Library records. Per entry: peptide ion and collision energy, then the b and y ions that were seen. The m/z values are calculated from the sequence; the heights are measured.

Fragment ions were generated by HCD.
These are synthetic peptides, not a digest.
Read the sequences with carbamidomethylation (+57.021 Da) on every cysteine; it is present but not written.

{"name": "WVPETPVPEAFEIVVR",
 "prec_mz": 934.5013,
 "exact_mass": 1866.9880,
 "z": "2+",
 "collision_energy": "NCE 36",
 "data": [[175.1190, 8, "y_1"], [274.1874, 1, "y_2"], [286.1550, 3, "b_2"], [373.2558, 3, "y_3"], [486.3398, 7, "y_4"], [530.2953, 14, "y_9++"], [579.8295, 1, "y_10++"], [615.3824, 3, "y_5"], [678.8797, 1, "y_12++"], [762.4509, 6, "y_6"], [833.4880, 17, "y_7"], [962.5306, 6, "y_8"], [1059.5834, 100, "y_9"], [1158.6517, 7, "y_10"], [1255.7045, 60, "y_11"], [1356.7522, 9, "y_12"], [1485.7948, 3, "y_13"], [1582.8475, 9, "y_14"]]}

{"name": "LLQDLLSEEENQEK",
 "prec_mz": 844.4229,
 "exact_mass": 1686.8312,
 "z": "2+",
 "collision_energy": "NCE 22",
 "data": [[147.1128, 5, "y_1"], [227.1754, 11, "b_2"], [276.1554, 7, "y_2"], [355.2340, 13, "b_3"], [404.2140, 5, "y_3"], [470.2609, 23, "b_4"], [518.2569, 11, "y_4"], [553.2540, 1, "y_9++"], [583.3450, 35, "b_5"], [647.2995, 10, "y_5"], [696.4291, 31, "b_6"], [731.3388, 44, "y_12++"], [776.3421, 21, "y_6"], [783.4611, 8, "b_7"], [787.8809, 8, "y_13++"], [905.3847, 24, "y_7"], [912.5037, 5, "b_8"], [992.4167, 100, "y_8"], [1041.5463, 4, "b_9"], [1105.5007, 55, "y_9"], [1170.5889, 4, "b_10"], [1218.5848, 12, "y_10"], [1284.6318, 3, "b_11"], [1333.6118, 24, "y_11"], [1412.6903, 3, "b_12"], [1461.6704, 9, "y_12"], [1541.7329, 4, "b_13"]]}

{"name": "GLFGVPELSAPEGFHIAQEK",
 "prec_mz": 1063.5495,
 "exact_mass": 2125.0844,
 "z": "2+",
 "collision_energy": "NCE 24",
 "data": [[147.1128, 1, "y_1"], [171.1128, 1, "b_2"], [318.1812, 5, "b_3"], [375.2027, 42, "b_4"], [404.2140, 3, "y_3"], [474.2711, 51, "b_5"], [571.3239, 1, "b_6"], [588.3351, 4, "y_5"], [657.3279, 1, "y_12++"], [700.3665, 3, "b_7"], [713.8699, 3, "y_13++"], [725.3940, 7, "y_6"], [813.4505, 8, "b_8"], [826.9175, 100, "y_15++"], [872.4625, 3, "y_7"], [876.4518, 5, "y_16++"], [900.4825, 5, "b_9"], [904.9625, 7, "y_17++"], [929.4839, 5, "y_8"], [971.5197, 9, "b_10"], [978.4967, 7, "y_18++"], [1058.5265, 1, "y_9"], [1155.5793, 36, "y_10"], [1226.6165, 13, "y_11"], [1313.6484, 16, "y_12"], [1401.7048, 1, "b_14"], [1426.7325, 5, "y_13"], [1538.7638, 1, "b_15"], [1555.7751, 2, "y_14"], [1651.8479, 2, "b_16"], [1652.8279, 70, "y_15"]]}

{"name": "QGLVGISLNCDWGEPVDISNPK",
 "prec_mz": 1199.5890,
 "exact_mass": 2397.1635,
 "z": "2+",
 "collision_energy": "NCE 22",
 "data": [[244.1656, 36, "y_2"], [299.1714, 22, "b_3"], [358.2085, 20, "y_3"], [398.2398, 17, "b_4"], [445.2405, 30, "y_4"], [568.3453, 20, "b_6"], [655.3774, 13, "b_7"], [673.3515, 15, "y_6"], [869.4727, 100, "y_8"], [1000.9727, 33, "y_18++"], [1050.5070, 22, "y_19++"], [1055.5367, 37, "y_10"], [1157.5619, 15, "b_11"], [1516.6737, 18, "y_13"], [1630.7166, 16, "y_14"], [1743.8007, 32, "y_15"], [1830.8326, 32, "y_16"]]}

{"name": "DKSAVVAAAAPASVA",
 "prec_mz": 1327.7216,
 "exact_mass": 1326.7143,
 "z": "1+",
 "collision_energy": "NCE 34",
 "data": [[244.1292, 13, "b_2"], [276.1554, 2, "y_3"], [331.1612, 8, "b_3"], [402.1983, 25, "b_4"], [444.2453, 57, "y_5"], [501.2667, 46, "b_5"], [515.2824, 16, "y_6"], [600.3351, 45, "b_6"], [671.3723, 62, "b_7"], [728.3937, 3, "y_9"], [742.4094, 82, "b_8"], [813.4465, 100, "b_9"], [884.4836, 99, "b_10"], [981.5364, 4, "b_11"], [1052.5735, 4, "b_12"], [1139.6055, 5, "b_13"], [1238.6740, 4, "b_14"]]}

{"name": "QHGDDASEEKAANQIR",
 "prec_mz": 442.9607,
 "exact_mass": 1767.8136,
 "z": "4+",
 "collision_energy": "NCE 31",
 "data": [[175.1190, 34, "y_1"], [266.1248, 4, "b_2"], [277.1037, 4, "b_5++"], [288.2030, 29, "y_2"], [400.7405, 30, "y_7++"], [416.2616, 29, "y_3"], [465.2618, 37, "y_8++"], [529.7831, 25, "y_9++"], [530.3045, 44, "y_4"], [553.2001, 36, "b_5"], [573.2991, 100, "y_10++"], [601.3416, 61, "y_5"], [624.2372, 35, "b_6"], [672.3787, 92, "y_6"], [800.4737, 21, "y_7"], [929.5163, 10, "y_8"]]}

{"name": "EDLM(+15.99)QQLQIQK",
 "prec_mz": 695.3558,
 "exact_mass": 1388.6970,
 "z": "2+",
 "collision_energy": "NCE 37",
 "data": [[147.1128, 78, "y_1"], [245.0768, 100, "b_2"], [275.1714, 83, "y_2"], [358.1609, 42, "b_3"], [388.2554, 81, "y_3"], [505.1963, 10, "b_4"], [516.3140, 52, "y_4"], [629.3981, 62, "y_5"], [633.2549, 12, "b_5"], [757.4567, 40, "y_6"], [761.3134, 9, "b_6"], [874.3975, 4, "b_7"], [885.5153, 35, "y_7"], [1032.5507, 15, "y_8"]]}

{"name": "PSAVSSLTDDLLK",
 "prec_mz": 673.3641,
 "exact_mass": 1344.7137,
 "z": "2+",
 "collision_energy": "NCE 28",
 "data": [[147.1128, 26, "y_1"], [185.0921, 25, "b_2"], [256.1292, 57, "b_3"], [260.1969, 9, "y_2"], [355.1976, 50, "b_4"], [373.2809, 4, "y_3"], [442.2296, 16, "b_5"], [488.3079, 8, "y_4"], [529.2617, 4, "b_6"], [603.3348, 6, "y_5"], [704.3825, 21, "y_6"], [817.4666, 17, "y_7"], [904.4986, 36, "y_8"], [991.5306, 100, "y_9"], [1090.5990, 27, "y_10"], [1161.6361, 31, "y_11"], [1248.6682, 24, "y_12"]]}

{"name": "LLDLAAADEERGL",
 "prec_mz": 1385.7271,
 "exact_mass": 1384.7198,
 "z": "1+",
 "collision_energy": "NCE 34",
 "data": [[189.1234, 1, "y_2"], [227.1754, 4, "b_2"], [342.2024, 24, "b_3"], [345.2245, 24, "y_3"], [455.2864, 4, "b_4"], [474.2671, 31, "y_4"], [526.3235, 8, "b_5"], [597.3607, 7, "b_6"], [603.3097, 70, "y_5"], [668.3978, 4, "b_7"], [718.3366, 7, "y_6"], [783.4247, 2, "b_8"], [789.3737, 5, "y_7"], [860.4108, 5, "y_8"], [912.4673, 2, "b_9"], [931.4479, 13, "y_9"], [1041.5099, 2, "b_10"], [1044.5320, 100, "y_10"], [1159.5590, 7, "y_11"], [1197.6110, 12, "b_11"], [1254.6324, 4, "b_12"], [1272.6431, 42, "y_12"]]}